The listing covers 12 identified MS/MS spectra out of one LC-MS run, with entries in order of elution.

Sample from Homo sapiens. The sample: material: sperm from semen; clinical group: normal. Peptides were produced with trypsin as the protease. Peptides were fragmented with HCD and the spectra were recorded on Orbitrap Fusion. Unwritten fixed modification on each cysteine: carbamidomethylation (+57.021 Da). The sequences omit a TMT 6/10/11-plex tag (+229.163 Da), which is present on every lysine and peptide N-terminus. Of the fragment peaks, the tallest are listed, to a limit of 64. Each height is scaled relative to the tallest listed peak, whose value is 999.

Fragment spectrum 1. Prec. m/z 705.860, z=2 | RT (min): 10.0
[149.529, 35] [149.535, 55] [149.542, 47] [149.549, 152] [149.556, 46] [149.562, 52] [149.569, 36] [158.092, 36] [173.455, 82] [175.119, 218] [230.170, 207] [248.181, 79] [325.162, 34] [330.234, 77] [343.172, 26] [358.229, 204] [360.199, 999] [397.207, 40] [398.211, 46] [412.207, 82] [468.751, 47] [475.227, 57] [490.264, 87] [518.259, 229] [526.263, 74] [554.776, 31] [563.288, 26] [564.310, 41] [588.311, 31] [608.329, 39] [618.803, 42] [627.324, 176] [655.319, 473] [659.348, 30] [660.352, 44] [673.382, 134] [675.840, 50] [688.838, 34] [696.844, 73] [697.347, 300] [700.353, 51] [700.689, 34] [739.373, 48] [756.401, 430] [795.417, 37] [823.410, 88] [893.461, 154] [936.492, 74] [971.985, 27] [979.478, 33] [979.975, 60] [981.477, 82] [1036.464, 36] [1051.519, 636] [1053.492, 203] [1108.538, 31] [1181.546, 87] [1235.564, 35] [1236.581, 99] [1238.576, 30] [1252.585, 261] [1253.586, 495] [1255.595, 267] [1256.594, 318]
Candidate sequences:
1) QCHPALDGQR [firm]
Elemental formula: C55[13C]4H96N19[15N]O18S
Intensity explained: 64%
Marked peaks:
  175.119 y1
  360.199 y3
  475.227 y4
  588.311 y5
  659.348 y6
  756.401 y7
  893.461 y8
  1053.492 y9
  358.229 b1
  518.259 b2
  655.319 b3
  823.410 b5
  412.207 b5++
  936.492 b6
  468.751 b6++
  1051.519 b7
  526.263 b7++
  1108.538 b8
  554.776 b8++
  618.803 b9++
  158.092 y1-NH3
  343.172 y3-NH3
  739.373 y7-NH3
  1036.464 y9-NH3
  330.234 a1
  490.264 a2
  627.324 a3
  795.417 a5
  697.347 parent-NH3++
  397.207 internal PALD
  230.170 intact tag

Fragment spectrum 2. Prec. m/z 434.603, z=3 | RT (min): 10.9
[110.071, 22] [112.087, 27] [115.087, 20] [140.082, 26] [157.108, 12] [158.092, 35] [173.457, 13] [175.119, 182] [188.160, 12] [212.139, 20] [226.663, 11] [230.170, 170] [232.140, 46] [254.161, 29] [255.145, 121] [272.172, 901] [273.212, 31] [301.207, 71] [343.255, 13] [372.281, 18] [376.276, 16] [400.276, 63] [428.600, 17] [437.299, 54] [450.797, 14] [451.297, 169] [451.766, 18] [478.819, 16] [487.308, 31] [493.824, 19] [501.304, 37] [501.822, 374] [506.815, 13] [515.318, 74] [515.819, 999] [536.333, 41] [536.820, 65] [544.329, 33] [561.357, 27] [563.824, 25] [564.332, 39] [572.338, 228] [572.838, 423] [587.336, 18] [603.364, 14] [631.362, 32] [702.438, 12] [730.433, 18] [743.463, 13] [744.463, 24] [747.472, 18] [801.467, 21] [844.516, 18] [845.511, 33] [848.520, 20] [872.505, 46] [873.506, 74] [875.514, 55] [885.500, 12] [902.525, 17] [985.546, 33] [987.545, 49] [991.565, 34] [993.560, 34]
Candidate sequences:
1) AVSGKEPR [firm]
Elemental formula: C51[13C]8H102N14[15N]2O16
Intensity explained: 59%
Marked peaks:
  175.119 y1
  272.172 y2
  902.525 y6
  451.766 y6++
  501.304 y7++
  301.207 b1
  400.276 b2
  487.308 b3
  544.329 b4
  451.297 b5++
  515.819 b6++
  157.108 y1-H2O
  158.092 y1-NH3
  254.161 y2-H2O
  255.145 y2-NH3
  885.500 y6-NH3
  506.815 b6-H2O++
  273.212 a1
  372.281 a2
  428.600 parent-H2O+++
  631.362 internal SGKE
  112.087 R-NH3 immonium
  230.170 intact tag

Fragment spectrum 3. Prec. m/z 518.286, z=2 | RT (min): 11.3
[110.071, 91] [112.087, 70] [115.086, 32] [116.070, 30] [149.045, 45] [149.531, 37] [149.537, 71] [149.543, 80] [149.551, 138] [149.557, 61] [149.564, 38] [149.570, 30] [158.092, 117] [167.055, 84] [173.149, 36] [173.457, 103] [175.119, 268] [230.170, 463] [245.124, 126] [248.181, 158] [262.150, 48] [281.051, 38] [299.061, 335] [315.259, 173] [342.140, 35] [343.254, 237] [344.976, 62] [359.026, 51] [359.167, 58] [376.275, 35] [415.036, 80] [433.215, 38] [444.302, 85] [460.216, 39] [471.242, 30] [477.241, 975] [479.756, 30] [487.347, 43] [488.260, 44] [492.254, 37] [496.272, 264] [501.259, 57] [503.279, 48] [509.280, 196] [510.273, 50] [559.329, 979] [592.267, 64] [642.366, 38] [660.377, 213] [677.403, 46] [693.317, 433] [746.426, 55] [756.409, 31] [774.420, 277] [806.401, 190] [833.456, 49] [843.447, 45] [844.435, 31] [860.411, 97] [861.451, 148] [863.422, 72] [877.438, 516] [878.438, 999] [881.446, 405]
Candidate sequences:
1) ITDTNSR [firm]
Elemental formula: C39[13C]4H75N12[15N]O16
Intensity explained: 53%
Marked peaks:
  175.119 y1
  262.150 y2
  477.241 y4
  592.267 y5
  693.317 y6
  343.254 b1
  444.302 b2
  559.329 b3
  660.377 b4
  774.420 b5
  861.451 b6
  158.092 y1-NH3
  245.124 y2-NH3
  359.167 y3-NH3
  460.216 y4-NH3
  642.366 b4-H2O
  756.409 b5-H2O
  843.447 b6-H2O
  315.259 a1
  746.426 a5
  833.456 a6
  509.280 parent-H2O++
  112.087 R-NH3 immonium
  230.170 intact tag

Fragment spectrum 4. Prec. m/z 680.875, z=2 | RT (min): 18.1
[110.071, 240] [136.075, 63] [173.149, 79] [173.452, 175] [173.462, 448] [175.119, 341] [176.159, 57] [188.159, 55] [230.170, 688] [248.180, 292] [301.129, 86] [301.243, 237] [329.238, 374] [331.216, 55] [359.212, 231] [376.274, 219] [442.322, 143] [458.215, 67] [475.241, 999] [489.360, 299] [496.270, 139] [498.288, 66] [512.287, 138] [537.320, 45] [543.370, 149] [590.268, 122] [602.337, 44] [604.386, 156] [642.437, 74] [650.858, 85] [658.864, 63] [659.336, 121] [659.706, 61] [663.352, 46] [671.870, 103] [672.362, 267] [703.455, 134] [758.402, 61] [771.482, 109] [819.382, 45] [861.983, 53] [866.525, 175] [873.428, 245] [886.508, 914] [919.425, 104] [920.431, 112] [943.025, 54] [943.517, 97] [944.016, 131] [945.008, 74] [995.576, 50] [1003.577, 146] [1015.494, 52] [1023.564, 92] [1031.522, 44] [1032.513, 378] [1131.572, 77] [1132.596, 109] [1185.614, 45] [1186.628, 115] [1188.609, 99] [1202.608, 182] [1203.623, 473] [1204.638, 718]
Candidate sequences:
1) VITVEDHYR [firm]
Elemental formula: C58[13C]4H98N15[15N]O18
Intensity explained: 51%
Marked peaks:
  175.119 y1
  475.241 y3
  590.268 y4
  919.425 y7
  1032.513 y8
  329.238 b1
  442.322 b2
  543.370 b3
  642.437 b4
  771.482 b5
  886.508 b6
  1023.564 b7
  512.287 b7++
  1186.628 b8
  458.215 y3-NH3
  301.243 a1
  995.576 a7
  671.870 parent-H2O++
  672.362 parent-NH3++
  301.129 internal HY
  110.071 H immonium
  136.075 Y immonium
  230.170 intact tag
  920.431 y7 isotope

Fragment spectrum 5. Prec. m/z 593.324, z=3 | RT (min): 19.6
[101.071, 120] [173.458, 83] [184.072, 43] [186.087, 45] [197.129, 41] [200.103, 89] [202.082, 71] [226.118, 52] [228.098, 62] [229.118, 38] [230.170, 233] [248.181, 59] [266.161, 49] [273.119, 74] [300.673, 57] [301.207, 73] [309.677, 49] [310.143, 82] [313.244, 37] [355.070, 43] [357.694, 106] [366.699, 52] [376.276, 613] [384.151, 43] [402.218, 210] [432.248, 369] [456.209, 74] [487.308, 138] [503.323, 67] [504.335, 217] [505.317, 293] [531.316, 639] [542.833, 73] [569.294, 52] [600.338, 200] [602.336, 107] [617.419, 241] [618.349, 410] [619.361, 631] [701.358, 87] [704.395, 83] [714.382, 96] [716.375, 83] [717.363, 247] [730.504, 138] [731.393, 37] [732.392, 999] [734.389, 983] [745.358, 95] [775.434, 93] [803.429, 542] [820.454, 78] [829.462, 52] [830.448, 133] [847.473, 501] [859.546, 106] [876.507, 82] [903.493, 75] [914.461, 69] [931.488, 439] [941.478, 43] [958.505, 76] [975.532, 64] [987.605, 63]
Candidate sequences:
1) AMVSNAQLDNEK [firm]
Elemental formula: C69[13C]8H130N18[15N]2O25S
Intensity explained: 78%
Marked peaks:
  376.276 y1
  505.317 y2
  619.361 y3
  734.389 y4
  847.473 y5
  975.532 y6
  301.207 b1
  432.248 b2
  531.316 b3
  618.349 b4
  732.392 b5
  803.429 b6
  931.488 b7
  487.308 y2-H2O
  602.336 y3-NH3
  716.375 y4-H2O
  717.363 y4-NH3
  829.462 y5-H2O
  830.448 y5-NH3
  958.505 y6-NH3
  600.338 b4-H2O
  714.382 b5-H2O
  914.461 b7-NH3
  503.323 a3
  704.395 a5
  775.434 a6
  903.493 a7
  184.072 internal SN-H2O
  186.087 internal NA
  200.103 internal AQ
  202.082 internal SN
  229.118 internal LD
  273.119 internal SNA
  101.071 Q immonium
  230.170 intact tag

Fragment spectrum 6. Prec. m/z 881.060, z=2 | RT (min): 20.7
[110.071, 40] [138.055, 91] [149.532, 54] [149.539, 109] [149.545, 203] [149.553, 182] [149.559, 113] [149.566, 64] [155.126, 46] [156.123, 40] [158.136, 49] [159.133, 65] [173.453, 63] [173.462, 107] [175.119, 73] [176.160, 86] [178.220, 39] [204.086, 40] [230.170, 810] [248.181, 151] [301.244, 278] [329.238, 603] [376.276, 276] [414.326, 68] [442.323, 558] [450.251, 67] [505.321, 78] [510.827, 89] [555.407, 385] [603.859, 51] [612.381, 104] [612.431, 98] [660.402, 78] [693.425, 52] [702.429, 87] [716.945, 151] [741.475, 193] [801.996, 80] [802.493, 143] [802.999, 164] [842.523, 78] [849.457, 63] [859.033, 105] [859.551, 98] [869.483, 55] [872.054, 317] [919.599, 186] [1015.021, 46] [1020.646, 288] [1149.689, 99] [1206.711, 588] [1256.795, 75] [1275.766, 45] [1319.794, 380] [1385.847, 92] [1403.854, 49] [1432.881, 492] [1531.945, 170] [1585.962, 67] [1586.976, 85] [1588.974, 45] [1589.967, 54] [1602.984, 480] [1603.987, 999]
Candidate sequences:
1) VLLGETGKEK [firm]
Elemental formula: C71[13C]12H144N15[15N]3O22
Intensity explained: 58%
Marked peaks:
  376.276 y1
  505.321 y2
  919.599 y4
  1020.646 y5
  510.827 y5++
  1149.689 y6
  1206.711 y7
  603.859 y7++
  1319.794 y8
  660.402 y8++
  1432.881 y9
  716.945 y9++
  329.238 b1
  442.323 b2
  555.407 b3
  612.431 b4
  741.475 b5
  842.523 b6
  1256.795 b8
  1385.847 b9
  693.425 b9++
  301.244 a1
  414.326 a2
  872.054 parent-H2O++
  230.170 intact tag

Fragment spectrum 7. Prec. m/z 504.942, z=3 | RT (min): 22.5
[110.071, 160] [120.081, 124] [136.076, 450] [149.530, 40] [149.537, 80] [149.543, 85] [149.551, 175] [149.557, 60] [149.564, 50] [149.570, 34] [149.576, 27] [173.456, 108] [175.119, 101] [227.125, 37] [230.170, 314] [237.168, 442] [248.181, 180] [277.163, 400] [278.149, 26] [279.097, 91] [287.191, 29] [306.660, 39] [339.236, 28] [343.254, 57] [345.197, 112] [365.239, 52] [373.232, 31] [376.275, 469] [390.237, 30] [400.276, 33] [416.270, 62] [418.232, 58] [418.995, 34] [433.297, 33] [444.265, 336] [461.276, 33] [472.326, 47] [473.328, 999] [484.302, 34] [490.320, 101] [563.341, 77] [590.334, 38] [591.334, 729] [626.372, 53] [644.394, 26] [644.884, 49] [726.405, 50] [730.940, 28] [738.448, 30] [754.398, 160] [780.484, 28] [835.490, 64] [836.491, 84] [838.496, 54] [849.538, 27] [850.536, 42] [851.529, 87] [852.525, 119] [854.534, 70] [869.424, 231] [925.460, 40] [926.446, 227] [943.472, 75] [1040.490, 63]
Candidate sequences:
1) DVFYDGNPK [firm]
Elemental formula: C64[13C]8H107N13[15N]2O20
Intensity explained: 62%
Marked peaks:
  376.275 y1
  473.328 y2
  237.168 y2++
  644.394 y4
  345.197 b1
  444.265 b2
  591.334 b3
  754.398 b4
  869.424 b5
  926.446 b6
  1040.490 b7
  416.270 a2
  563.341 a3
  726.405 a4
  279.097 internal YD
  120.081 F immonium
  136.076 Y immonium
  230.170 intact tag

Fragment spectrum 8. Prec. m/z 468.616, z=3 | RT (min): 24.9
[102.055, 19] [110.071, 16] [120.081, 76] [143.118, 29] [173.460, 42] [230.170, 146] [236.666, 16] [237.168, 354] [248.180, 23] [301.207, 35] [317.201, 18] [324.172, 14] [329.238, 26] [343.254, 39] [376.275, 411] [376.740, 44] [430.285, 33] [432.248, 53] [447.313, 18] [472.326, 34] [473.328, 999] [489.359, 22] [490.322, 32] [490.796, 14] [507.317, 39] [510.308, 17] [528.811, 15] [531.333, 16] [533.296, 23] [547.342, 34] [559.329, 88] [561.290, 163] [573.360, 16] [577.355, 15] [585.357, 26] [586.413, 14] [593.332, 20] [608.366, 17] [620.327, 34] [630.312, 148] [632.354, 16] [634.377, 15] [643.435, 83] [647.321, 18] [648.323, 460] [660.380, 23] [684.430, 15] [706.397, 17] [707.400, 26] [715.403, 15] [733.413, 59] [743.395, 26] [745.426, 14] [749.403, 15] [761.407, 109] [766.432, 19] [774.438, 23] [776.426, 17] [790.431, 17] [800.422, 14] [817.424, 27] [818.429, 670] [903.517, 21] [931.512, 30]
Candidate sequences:
1) AMESIGLPK [firm]
Elemental formula: C57[13C]8H112N12[15N]2O17S
Intensity explained: 79%
Marked peaks:
  376.275 y1
  473.328 y2
  237.168 y2++
  586.413 y3
  643.435 y4
  301.207 b1
  432.248 b2
  561.290 b3
  648.323 b4
  761.407 b5
  818.429 b6
  931.512 b7
  630.312 b4-H2O
  743.395 b5-H2O
  800.422 b6-H2O
  533.296 a3
  620.327 a4
  733.413 a5
  790.431 a6
  903.517 a7
  102.055 E immonium
  230.170 intact tag

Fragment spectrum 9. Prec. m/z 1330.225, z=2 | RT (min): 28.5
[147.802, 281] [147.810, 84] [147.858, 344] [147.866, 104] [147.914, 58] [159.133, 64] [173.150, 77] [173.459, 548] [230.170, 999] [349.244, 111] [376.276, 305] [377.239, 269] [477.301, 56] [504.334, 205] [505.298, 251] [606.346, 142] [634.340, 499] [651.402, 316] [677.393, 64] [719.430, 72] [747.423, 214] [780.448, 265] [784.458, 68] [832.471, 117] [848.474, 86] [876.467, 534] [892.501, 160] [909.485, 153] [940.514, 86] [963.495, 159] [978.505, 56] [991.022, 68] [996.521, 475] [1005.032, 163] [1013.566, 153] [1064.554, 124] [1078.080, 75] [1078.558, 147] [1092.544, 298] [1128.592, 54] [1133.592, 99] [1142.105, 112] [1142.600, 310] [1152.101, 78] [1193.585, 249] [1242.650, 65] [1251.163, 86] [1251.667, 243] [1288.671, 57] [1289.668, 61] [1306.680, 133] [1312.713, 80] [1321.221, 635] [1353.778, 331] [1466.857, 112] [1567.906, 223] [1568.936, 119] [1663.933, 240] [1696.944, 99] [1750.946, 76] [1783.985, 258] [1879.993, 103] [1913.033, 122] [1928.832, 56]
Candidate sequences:
1) FQELESETLKSEEFQK [firm]
Elemental formula: C111[13C]12H194N23[15N]3O38
Intensity explained: 79%
Marked peaks:
  376.276 y1
  504.334 y2
  651.402 y3
  780.448 y4
  909.485 y5
  996.521 y6
  1353.778 y7
  1466.857 y8
  1567.906 y9
  784.458 y9++
  1696.944 y10
  1783.985 y11
  892.501 y11++
  1913.033 y12
  1013.566 y13++
  1078.080 y14++
  1142.105 y15++
  377.239 b1
  505.298 b2
  634.340 b3
  747.423 b4
  876.467 b5
  963.495 b6
  1092.544 b7
  1193.585 b8
  1306.680 b9
  1663.933 b10
  832.471 b10++
  1750.946 b11
  1879.993 b12
  940.514 b12++
  1005.032 b13++
  1078.558 b14++
  1142.600 b15++
  978.505 y6-H2O
  1288.671 b9-H2O
  1289.668 b9-NH3
  1133.592 b15-H2O++
  349.244 a1
  477.301 a2
  606.346 a3
  719.430 a4
  848.474 a5
  1321.221 parent-H2O++
  230.170 intact tag

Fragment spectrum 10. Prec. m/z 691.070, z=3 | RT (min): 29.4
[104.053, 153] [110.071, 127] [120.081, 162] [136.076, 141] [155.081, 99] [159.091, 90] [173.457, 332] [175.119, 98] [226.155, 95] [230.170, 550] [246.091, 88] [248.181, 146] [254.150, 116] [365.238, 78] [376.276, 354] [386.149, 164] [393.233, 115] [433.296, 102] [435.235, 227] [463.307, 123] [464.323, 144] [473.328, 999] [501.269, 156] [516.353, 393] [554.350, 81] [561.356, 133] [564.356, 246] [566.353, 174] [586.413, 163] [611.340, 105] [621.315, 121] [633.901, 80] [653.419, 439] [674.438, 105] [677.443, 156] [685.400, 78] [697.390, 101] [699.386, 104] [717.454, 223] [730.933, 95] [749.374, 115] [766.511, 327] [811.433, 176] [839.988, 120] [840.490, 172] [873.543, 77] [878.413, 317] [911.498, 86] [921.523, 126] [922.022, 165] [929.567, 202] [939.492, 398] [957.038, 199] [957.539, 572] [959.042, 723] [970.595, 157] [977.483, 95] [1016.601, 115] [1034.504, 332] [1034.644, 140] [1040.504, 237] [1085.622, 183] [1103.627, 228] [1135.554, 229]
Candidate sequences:
1) YFAGWADKIQGK [firm]
Elemental formula: C90[13C]12H154N19[15N]3O23
Intensity explained: 24%
Marked peaks:
  376.276 y1
  433.296 y2
  561.356 y3
  674.438 y4
  516.353 y5++
  730.933 y9++
  839.988 y11++
  393.233 b1
  611.340 b3
  1040.504 b7
  699.386 b8++
  365.238 a1
  685.400 parent-NH3+++
  120.081 F immonium
  136.076 Y immonium
  159.091 W immonium
  230.170 intact tag
  840.490 y11++ isotope
Apparently also in the isolation window: QPVVIYSSPGVMLPK, 3+, precursor 691.75. Ions: y2 473.328, b3 554.350, y3 586.413, b4 653.419, y4 717.454, y6 873.543, b6 929.567, y7 970.595, b7 1016.601, b8 1103.627

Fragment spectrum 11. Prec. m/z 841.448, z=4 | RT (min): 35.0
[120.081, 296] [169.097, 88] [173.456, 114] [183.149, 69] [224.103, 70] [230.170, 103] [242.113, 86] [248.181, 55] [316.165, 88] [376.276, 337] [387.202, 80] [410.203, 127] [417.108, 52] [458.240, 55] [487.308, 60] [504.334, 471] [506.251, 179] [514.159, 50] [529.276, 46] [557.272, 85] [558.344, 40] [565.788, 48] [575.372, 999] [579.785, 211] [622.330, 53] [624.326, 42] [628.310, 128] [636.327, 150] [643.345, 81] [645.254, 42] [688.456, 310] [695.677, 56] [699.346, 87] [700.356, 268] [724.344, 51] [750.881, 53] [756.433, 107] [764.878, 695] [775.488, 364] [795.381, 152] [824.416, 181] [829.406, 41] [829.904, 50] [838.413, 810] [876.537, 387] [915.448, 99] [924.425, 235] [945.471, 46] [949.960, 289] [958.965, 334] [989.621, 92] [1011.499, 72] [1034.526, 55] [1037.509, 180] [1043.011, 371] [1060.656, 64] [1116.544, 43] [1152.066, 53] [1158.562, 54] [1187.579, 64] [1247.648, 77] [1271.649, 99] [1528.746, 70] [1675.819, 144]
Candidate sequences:
1) TLEEGHDFIQEFPGSPAFAALTSIAQK [firm]
Elemental formula: C148[13C]8H238N34[15N]2O46
Intensity explained: 80%
Marked peaks:
  376.276 y1
  504.334 y2
  575.372 y3
  688.456 y4
  775.488 y5
  876.537 y6
  989.621 y7
  1060.656 y8
  1011.499 b7
  506.251 b7++
  1158.562 b8
  579.785 b8++
  1271.649 b9
  636.327 b9++
  700.356 b10++
  1528.746 b11
  764.878 b11++
  1675.819 b12
  838.413 b12++
  915.448 b14++
  958.965 b15++
  1043.011 b17++
  1116.544 b18++
  1152.066 b19++
  1187.579 b20++
  487.308 y2-NH3
  558.344 y3-NH3
  829.406 b12-H2O++
  829.904 b12-NH3++
  949.960 b15-H2O++
  169.097 internal PA
  224.103 internal PGS-H2O
  242.113 internal PGS
  316.165 internal PAF
  387.202 internal PAFA
  410.203 internal PGSPA
  458.240 internal PAFAA
  557.272 internal PGSPAF
  120.081 F immonium
  230.170 intact tag

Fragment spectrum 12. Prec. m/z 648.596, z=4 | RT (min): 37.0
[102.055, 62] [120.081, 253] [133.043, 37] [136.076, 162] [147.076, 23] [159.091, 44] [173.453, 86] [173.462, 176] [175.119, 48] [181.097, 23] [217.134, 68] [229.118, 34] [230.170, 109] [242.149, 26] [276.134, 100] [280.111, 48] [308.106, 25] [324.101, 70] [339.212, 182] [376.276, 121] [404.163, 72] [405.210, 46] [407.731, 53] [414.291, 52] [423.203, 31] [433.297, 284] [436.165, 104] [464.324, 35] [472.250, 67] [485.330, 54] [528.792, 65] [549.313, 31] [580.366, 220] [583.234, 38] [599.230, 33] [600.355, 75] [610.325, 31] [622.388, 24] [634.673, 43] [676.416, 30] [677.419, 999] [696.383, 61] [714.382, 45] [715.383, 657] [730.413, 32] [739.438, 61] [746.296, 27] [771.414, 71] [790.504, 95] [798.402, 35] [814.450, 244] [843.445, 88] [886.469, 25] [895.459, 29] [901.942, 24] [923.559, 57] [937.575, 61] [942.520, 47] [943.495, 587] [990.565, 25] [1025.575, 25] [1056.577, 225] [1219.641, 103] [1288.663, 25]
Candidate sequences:
1) ALADDVELYCFQFLPFGK [firm]
Elemental formula: C117[13C]8H185N23[15N]2O32S
Intensity explained: 75%
Marked peaks:
  376.276 y1
  433.297 y2
  580.366 y3
  677.419 y4
  339.212 y4++
  790.504 y5
  937.575 y6
  414.291 b2
  485.330 b3
  600.355 b4
  715.383 b5
  814.450 b6
  943.495 b7
  1056.577 b8
  1219.641 b9
  229.118 internal VE
  276.134 internal FQ
  280.111 internal CF-CO
  308.106 internal CF
  324.101 internal YC
  423.203 internal FQF
  436.165 internal CFQ
  583.234 internal CFQF
  599.230 internal YCFQ
  102.055 E immonium
  120.081 F immonium
  133.043 C(cam) immonium
  136.076 Y immonium
  230.170 intact tag